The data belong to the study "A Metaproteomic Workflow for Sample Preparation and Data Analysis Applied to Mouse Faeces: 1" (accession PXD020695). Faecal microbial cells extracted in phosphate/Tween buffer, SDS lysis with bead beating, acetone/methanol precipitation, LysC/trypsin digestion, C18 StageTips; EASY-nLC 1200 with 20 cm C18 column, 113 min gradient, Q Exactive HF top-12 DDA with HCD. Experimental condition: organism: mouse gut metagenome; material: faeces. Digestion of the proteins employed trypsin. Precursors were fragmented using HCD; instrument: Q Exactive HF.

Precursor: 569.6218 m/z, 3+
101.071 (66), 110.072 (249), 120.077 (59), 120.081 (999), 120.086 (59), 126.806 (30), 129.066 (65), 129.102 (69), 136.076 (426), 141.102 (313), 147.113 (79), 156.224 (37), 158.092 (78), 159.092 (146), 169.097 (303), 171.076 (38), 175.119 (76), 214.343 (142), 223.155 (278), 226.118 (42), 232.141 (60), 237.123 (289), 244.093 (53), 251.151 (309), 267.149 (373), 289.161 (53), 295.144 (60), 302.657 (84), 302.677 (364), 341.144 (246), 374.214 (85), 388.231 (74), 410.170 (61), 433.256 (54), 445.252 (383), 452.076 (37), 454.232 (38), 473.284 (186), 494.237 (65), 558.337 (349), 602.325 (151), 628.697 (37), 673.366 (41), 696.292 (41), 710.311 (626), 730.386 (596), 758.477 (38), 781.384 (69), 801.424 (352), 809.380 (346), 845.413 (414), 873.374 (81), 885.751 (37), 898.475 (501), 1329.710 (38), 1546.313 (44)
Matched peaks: [(175.12, "y1 +R"), (232.14, "y2 +G"), (289.16, "y3 +G"), (388.23, "y4 +V"), (445.25, "y5 +G"), (558.34, "y6 +I"), (673.37, "y7 +D"), (730.39, "y8 +G"), (801.42, "y9 +A"), (898.48, "y10 +P"), (158.09, "y1-NH3"), (226.12, "int(PAG)"), (244.09, "int(AGD)"), (341.14, "int(PAGD)"), (454.23, "int(PAGDI)"), (101.07, "Q immonium")]
Candidate peptides:
- [Gln->pyro-Glu]-QIGPDTDVPAGDIGVGGR | 90%
Formula: C72H115N21O27; Mass error: +9.6 ppm; Bond coverage: 10 of 17; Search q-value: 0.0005; Precursor neutral mass: 1705.844 Da